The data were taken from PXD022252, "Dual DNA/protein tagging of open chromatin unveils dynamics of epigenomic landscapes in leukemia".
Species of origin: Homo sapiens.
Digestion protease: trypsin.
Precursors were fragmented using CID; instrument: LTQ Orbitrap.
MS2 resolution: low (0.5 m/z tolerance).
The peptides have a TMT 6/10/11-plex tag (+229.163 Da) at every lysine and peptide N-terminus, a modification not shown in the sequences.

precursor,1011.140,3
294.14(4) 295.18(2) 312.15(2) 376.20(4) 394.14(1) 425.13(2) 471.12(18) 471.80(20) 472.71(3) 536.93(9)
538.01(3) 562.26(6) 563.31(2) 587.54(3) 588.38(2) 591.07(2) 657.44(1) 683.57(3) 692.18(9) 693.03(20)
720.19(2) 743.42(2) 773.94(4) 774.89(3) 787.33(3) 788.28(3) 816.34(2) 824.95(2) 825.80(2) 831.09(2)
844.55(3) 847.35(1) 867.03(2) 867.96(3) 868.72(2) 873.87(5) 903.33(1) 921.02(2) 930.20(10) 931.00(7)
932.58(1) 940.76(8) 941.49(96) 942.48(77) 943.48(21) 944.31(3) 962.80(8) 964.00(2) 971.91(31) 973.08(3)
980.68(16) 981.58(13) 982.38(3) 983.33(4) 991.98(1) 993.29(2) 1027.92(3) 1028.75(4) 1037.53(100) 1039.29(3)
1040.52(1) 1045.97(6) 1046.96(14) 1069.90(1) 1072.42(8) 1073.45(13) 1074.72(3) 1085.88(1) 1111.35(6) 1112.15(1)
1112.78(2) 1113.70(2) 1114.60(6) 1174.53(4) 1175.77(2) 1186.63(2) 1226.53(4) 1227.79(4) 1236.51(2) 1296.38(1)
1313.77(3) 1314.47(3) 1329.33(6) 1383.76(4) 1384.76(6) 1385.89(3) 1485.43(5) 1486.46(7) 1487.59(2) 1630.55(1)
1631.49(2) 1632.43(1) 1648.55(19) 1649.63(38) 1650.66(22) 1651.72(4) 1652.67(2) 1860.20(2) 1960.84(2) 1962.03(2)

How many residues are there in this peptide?
The peptide is 22 residues long.

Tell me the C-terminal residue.
Lysine (K)

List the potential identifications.
MTEEFDEDSGDYPLTMPGPQWK, confident

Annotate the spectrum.
y1 at 376.20, y6^2 at 471.12, y7^2 at 536.93, y2 at 562.26, a4 or y10^2 at 692.18, b11^2 at 743.42, y11^2 at 773.94, y4 at 787.33, y5 at 844.55, b14^2 at 930.20, y6 at 941.49, b15-H2O^2 or b15-NH3^2 at 971.91, b15^2 at 980.68, b16^2 at 1045.97, y7 at 1072.42, b7 at 1111.35, b7+i at 1112.15, y10 at 1383.76, b11 at 1485.43, b12 at 1648.55

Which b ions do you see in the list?
b7, b11, b12, b14, b15 and b16.

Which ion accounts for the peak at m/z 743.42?
The signal at m/z 743.42 is annotated b11^2: the first 11 residues (MTEEFDEDSGD), charge 2+.